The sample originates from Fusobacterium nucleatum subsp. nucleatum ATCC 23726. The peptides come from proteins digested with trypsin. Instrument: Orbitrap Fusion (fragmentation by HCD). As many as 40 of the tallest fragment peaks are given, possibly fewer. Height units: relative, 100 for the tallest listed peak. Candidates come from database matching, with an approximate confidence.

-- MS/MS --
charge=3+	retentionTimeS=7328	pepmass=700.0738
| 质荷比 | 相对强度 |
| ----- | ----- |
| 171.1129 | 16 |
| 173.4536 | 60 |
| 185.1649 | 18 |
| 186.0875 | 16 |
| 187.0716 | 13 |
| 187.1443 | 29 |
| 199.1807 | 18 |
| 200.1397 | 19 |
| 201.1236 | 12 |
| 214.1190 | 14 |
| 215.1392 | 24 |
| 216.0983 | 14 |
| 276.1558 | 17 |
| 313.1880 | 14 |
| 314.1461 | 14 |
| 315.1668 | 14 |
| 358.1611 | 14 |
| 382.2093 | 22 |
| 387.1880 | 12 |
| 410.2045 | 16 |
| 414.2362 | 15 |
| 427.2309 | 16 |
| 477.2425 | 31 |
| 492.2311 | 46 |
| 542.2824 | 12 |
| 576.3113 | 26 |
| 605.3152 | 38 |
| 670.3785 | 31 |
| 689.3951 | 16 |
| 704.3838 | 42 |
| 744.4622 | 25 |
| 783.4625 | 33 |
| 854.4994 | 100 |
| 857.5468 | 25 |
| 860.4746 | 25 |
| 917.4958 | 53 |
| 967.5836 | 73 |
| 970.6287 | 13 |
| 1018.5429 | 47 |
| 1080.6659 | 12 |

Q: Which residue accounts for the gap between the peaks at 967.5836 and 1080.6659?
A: The observed gap, 113.0823, agrees with the residue mass of leucine or isoleucine (L/I), 113.0841.

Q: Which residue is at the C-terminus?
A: Lysine, K.

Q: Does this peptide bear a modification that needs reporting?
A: Negative.

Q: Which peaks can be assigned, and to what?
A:
276.1558	y2 +EK
492.2311	y4 +SE
605.3152	y5 +I
704.3838	y6 +V
860.4746	y8 +GV
917.4958	y9 +G
1018.5429	y10 +T
200.1397	b2 +KA
670.3785	b6
783.4625	b7 +I
854.4994	b8 +A
967.5836	b9 +I
1080.6659	b10 +L
387.1880	y3-H2O
187.1443	internal-LT-CO
201.1236	internal-IS
214.1190	internal-GGV
215.1392	internal-LT
216.0983	internal-TGG
313.1880	internal-GGVV
315.1668	internal-TGGV
358.1611	internal-LED

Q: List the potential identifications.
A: KAILEDIAILTGGVVISEEK (high, 99%)